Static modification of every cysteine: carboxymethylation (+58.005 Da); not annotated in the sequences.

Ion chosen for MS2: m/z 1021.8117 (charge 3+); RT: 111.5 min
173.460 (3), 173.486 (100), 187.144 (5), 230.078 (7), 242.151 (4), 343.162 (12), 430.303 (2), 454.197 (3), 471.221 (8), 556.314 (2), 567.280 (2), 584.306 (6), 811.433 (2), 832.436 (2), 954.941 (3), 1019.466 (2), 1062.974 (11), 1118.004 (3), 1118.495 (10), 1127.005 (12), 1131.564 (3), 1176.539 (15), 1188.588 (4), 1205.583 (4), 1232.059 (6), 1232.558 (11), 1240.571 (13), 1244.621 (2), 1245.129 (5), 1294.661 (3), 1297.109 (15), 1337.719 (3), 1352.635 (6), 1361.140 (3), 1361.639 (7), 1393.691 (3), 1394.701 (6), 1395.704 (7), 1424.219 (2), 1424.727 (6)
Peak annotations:
ion	m/z
y3^2 +LIK	187.14
y4 +G	430.30
y10	1205.58
y16^2	954.94
y17^2 +E	1019.47
y18^2 +S	1062.97
y19^2 +Q	1127.01
y20^2 +V	1176.54
y21^2 +Q	1240.57
y22^2 +L	1297.11
y23^2 +Q	1361.14
b2 +ND	230.08
b3 +L	343.16
b4 +Q	471.22
b5 +L	584.31
b7 +QV	811.43
y19-H2O^2	1118.00
y19-NH3^2	1118.50
y21-NH3^2	1232.06
y23-NH3^2	1352.64
b4-NH3	454.20
b5-NH3	567.28
a5	556.31
LQ internal	242.15
y21-NH3^2 13C	1232.56
y23^2 13C	1361.64
Sequence: NDLQLQVQSETENLMDAEERCEGLIK - 0.90
Modified residues: only the fixed ones
Theoretical neutral mass: 3062.4172 Da
Intensity explained: 54%
Bond coverage: 12 of 25
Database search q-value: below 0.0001
Neutral mass: 3062.413 Da

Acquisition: The sample is from Sus scrofa. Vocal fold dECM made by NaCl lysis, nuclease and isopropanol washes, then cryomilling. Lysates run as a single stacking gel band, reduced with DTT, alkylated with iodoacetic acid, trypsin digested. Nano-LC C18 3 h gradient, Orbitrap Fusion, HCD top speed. Sample conditions: material: vocal fold; treatment: native (not decellularized). The sample was digested using trypsin. Mass spectrometer used: Orbitrap Fusion.